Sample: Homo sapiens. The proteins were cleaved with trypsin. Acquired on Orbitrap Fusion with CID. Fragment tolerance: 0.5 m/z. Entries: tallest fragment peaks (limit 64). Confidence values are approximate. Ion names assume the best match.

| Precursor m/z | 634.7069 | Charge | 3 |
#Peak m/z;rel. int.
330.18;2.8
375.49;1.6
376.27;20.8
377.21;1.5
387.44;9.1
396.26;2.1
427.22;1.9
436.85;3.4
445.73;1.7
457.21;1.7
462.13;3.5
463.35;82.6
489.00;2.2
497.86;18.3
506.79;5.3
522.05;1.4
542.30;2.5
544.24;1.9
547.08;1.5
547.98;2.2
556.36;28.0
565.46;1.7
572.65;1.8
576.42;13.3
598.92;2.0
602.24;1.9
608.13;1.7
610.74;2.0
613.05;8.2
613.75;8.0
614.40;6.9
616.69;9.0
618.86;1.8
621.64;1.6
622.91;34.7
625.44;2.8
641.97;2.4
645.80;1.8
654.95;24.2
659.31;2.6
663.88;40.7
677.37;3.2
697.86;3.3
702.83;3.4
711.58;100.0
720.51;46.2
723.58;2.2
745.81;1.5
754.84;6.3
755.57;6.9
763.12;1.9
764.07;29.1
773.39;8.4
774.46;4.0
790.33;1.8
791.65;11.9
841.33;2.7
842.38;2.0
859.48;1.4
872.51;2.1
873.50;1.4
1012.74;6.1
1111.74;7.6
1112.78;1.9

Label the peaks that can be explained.
376.27 = y1 | 377.21 = y1 isotope | 463.35 = y2 | 497.86 = b7-18^2+ | 506.79 = b7^2+ | 556.36 = b8^2+ | 576.42 = y3 | 613.75 = b9^2+ | 654.95 = b10-18^2+ | 663.88 = b10^2+ | 677.37 = y4 | 711.58 = b11-18^2+ | 720.51 = b11^2+ | 723.58 = y11^2+ | 755.57 = b5 | 764.07 = b12^2+ | 791.65 = y5 | 1012.74 = b7 | 1111.74 = b8 | 1112.78 = b8 isotope

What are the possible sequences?
1) (+229.16)-INSPNSK(+42.01)VNTLSK(+229.16) (almost certain, 99%)

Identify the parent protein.
Trifunctional enzyme subunit alpha, mitochondrial (HADHA, P40939), residues 54 to 66.

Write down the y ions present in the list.
y1, y2, y3, y4, y5 and y11.

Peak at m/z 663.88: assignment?
mz=663.88; ion=b10^2+; description=the first 10 residues (INSPNSKVNT), charge 2+

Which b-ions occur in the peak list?
b5, b7, b8, b9, b10, b11 and b12.